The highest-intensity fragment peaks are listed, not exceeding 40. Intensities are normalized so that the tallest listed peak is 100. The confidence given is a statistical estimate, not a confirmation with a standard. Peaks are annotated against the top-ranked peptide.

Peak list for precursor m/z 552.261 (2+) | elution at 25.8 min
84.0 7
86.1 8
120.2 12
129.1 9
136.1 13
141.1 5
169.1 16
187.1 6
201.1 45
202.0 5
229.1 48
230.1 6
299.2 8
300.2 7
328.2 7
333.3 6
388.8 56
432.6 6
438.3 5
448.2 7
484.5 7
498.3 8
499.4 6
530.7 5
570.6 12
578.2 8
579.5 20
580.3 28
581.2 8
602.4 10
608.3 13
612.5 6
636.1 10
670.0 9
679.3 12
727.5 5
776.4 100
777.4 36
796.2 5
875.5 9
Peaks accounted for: Imm-L/I at 86.1; a2 at 201.1; b2 at 229.1; b3 at 328.2; y3 at 333.3; y7^2+ at 388.8; y8^2+ at 438.3; y4 at 448.2; y5 at 608.3; y6 at 679.3; y7 at 776.4; y7 isotope at 777.4; y8 at 875.5
Candidate: DIVPAC[Carbamidomethyl]DASR (near certain, 99%)
Modified residues: carbamidomethylation on C6
Cleavages seen: 6 of 9
Protein match: Bacterial surface antigen (D15) domain-containing protein (TGME49_205570, A0A125YGM2)
Position in protein: 277-286
Protein's organism: Toxoplasma gondii
Precursor neutral mass: 1102.507 Da

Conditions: This one is from Toxoplasma gondii. The peptides result from digestion with trypsin. The experiment used Orbitrap Eclipse as its mass spectrometer. Fragment m/z values are accurate only to about 0.5.